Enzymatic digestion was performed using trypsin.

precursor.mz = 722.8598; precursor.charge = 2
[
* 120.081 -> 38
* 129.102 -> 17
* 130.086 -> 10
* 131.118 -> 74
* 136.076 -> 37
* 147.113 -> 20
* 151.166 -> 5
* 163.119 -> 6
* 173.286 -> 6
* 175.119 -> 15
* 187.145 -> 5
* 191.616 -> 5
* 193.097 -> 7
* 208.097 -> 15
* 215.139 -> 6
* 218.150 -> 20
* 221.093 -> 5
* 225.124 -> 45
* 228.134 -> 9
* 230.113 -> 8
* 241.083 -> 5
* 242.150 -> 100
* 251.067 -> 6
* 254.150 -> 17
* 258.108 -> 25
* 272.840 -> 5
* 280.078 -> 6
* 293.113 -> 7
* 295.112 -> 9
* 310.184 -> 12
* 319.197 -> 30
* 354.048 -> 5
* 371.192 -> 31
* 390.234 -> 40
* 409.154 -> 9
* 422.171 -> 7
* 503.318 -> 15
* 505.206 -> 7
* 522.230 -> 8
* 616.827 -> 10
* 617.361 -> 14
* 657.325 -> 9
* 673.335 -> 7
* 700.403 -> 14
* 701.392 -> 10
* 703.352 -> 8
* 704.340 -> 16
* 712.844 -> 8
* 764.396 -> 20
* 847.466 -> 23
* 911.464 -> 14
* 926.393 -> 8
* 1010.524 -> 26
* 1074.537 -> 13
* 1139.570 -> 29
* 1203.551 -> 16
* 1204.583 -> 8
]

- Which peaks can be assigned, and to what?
  - y1, 147.11
- y2, 218.15
- y3, 319.20
- y4, 390.23
- y5, 503.32
- y6, 617.36
- y7, 764.40
- y8, 911.46
- y9, 1074.54
- b2, 242.15
- b3, 371.19
- y1-H2O, 129.10
- y1-NH3, 130.09
- y7-CH4SO, 700.40
- y8-CH4SO, 847.47
- y9-CH4SO, 1010.52
- y10-CH4SO, 1139.57
- b2-NH3, 225.12
- internal NI, 228.13
- internal QE-CO, 230.11
- internal QE, 258.11
- internal EY, 293.11
- internal FM[Oxidation], 295.11
- internal FM[Oxidation]N, 409.15
- imm(F), 120.08
- imm(Y), 136.08

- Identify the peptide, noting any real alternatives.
  LQEYFM[Oxidation]NIATAK
Reliability: 99%

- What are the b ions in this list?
  b2 and b3.

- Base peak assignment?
  m/z 242.150 is labelled b2, which refers to the first 2 residues (LQ), charge 1+.

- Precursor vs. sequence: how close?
  Taking 722.8607 as the calculated m/z, the error equals -1.2 ppm.

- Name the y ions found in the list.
  y1, y2, y3, y4, y5, y6, y7, y8 and y9.